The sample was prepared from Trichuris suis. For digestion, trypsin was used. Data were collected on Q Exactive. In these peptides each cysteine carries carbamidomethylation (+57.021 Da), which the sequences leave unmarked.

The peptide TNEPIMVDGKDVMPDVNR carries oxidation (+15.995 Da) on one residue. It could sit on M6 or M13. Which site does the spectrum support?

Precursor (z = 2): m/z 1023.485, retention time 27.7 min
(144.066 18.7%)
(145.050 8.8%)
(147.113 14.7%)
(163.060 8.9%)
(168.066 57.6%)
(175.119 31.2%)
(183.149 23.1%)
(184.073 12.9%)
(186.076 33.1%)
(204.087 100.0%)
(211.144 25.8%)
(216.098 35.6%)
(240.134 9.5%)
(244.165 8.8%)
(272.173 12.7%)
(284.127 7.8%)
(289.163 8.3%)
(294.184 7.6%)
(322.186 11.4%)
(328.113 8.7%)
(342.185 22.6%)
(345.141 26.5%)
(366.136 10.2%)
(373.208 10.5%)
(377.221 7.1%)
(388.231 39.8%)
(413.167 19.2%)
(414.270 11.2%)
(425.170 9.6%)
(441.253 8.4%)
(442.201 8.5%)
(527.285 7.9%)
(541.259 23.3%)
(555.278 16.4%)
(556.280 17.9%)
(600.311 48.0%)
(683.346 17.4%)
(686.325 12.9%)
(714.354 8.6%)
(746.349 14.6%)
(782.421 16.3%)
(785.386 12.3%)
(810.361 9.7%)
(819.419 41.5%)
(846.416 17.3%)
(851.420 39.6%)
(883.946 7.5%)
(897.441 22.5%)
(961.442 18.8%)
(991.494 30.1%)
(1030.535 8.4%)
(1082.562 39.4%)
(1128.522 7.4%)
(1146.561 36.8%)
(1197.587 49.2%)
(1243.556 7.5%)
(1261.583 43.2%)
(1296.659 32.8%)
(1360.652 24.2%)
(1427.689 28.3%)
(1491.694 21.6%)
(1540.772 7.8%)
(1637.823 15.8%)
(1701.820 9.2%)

y10+ at 1146.561, y11+ at 1261.583 and y12+ at 1360.652: consistent with M13, not with M6. The modification resides on M13; written in full, TNEPIMVDGKDVM(ox)PDVNR.

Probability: 99%
Peak labels:
1197.587 y11-CH4SO+
600.311 y5+
1261.583 y11+
819.419 y15-CH4SO++
388.231 y3+
851.420 y15++
1082.562 y10-CH4SO+
1146.561 y10+
216.098 b2+
1296.659 y12-CH4SO+
175.119 y1+
1427.689 y13-CH4SO+
345.141 b3+
1360.652 y12+
342.185 int PIM
897.441 y8-CH4SO+
1491.694 y13+
961.442 y8+
556.280 int PIMVD
683.346 y6-CH4SO+
846.416 y7+
555.278 b5+
782.421 y7-CH4SO+
1637.823 y15-CH4SO+
746.349 y13++
686.325 b6+
785.386 b7+
425.170 b4-NH3+
1701.820 y15+
328.113 b3-NH3+
714.354 y13-CH4SO++
441.253 int PIMV
289.163 y2+
527.285 a5+
1540.772 y14-CH4SO+